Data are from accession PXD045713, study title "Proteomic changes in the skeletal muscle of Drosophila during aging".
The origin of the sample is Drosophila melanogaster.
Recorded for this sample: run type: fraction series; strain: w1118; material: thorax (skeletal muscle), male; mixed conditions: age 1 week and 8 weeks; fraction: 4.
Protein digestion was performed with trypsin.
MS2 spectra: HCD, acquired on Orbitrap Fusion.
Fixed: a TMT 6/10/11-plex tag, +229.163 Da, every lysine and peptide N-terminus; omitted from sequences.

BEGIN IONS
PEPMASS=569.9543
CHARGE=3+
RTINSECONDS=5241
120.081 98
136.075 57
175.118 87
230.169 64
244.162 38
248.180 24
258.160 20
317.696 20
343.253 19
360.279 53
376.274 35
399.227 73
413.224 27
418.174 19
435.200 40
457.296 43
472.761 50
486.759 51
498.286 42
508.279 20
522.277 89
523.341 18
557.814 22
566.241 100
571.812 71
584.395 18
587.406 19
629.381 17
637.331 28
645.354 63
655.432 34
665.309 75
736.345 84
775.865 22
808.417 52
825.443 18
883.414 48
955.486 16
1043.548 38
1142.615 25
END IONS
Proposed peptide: REFYFAVMMER (0.99)
Monoisotopic mass: 1706.8476 Da; Share of listed intensity explained: 70%; Neutral mass: 1706.841 Da
Assignments: {"120.081": "imm. F", "136.075": "imm. Y", "175.118": "y1", "230.169": "cleaved tag", "258.160": "b2^2+", "413.224": "b4^2+", "418.174": "y3-17", "435.200": "y3", "486.759": "b5^2+", "498.286": "b2-17", "522.277": "b6^2+", "566.241": "y4", "571.812": "b7^2+", "637.331": "b8^2+", "645.354": "b3-17", "665.309": "y5", "736.345": "y6", "808.417": "b4-17", "825.443": "b4", "883.414": "y7", "955.486": "b5-17", "1043.548": "b6", "1142.615": "b7"}